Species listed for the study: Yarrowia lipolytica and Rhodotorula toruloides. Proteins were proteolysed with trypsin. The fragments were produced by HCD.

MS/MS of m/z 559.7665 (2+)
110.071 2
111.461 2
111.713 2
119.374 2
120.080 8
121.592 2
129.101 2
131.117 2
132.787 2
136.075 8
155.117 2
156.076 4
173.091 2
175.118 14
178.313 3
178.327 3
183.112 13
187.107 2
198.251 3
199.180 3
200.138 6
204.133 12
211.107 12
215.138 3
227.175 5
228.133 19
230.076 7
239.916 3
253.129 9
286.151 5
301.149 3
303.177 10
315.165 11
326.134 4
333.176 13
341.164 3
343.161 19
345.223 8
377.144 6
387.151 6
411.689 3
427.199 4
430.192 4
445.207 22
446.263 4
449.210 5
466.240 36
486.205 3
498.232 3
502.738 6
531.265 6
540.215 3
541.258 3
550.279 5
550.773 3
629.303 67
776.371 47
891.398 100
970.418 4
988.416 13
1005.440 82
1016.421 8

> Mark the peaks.
175.118 y(1) | 303.177 y(2) | 466.240 y(3) | 629.303 y(4) | 776.371 y(5) | 891.398 y(6) | 1005.440 y(7) | 228.133 b(2) | 343.161 b(3) | 286.151 y(2)-NH3 | 449.210 y(3)-NH3 | 988.416 y(7)-NH3 | 211.107 b(2)-NH3 | 326.134 b(3)-NH3 | 200.138 a(2) | 315.165 a(3) | 230.076 int ND | 377.144 int NDF | 120.080 imm F | 136.075 imm Y

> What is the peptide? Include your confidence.
INDFYYQR
ID confidence: 0.99

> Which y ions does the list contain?
y1, y2, y3, y4, y5, y6 and y7.

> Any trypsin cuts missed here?
There are none.

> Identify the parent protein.
RHTO0S07e07580g1_1 (RHTO0S_07e07580g, A0A061AZK2, Rhodotorula toruloides), residues 112 to 119 (shared; other genes: 2).